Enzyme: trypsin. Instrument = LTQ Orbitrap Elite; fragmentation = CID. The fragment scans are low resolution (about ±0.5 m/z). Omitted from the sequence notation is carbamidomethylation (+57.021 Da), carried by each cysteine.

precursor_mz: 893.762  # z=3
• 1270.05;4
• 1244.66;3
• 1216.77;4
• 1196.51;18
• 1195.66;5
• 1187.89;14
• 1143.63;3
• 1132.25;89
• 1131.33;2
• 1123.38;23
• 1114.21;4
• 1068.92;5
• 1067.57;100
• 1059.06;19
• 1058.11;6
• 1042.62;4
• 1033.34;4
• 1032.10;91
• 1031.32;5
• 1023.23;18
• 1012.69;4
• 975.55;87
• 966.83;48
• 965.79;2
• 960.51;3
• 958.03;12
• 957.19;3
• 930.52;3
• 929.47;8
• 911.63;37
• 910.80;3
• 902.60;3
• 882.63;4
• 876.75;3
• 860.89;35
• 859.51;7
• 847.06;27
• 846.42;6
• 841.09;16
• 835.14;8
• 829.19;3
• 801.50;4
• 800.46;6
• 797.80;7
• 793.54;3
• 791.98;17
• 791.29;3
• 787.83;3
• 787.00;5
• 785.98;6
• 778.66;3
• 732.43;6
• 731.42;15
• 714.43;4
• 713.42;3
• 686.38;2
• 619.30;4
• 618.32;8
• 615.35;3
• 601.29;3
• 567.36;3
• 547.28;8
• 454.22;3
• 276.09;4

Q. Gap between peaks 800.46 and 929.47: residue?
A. Peak-to-peak difference 129.01; matches glutamate (E), residue mass 129.04.

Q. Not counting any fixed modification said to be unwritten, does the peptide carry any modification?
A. No modifications to list.

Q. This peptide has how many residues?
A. 24 residues in total.

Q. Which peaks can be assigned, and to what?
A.
615.35	y5+
800.46	y7+
929.47	y8+
1042.62	y9+
1143.63	y10+
1244.66	y11+
860.89	y15++
1195.66	y21++
547.28	b5+
618.32	b6+
731.42	b7+
859.51	b8+
960.51	b9+
601.29	b6-NH3+
713.42	b7-H2O+
619.30	b6+ M+1
732.43	b7+ M+1
801.50	y7+ M+1
930.52	y8+ M+1

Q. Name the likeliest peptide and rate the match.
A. AAFQEALQTFQEATTIEGQHEAMK - 99%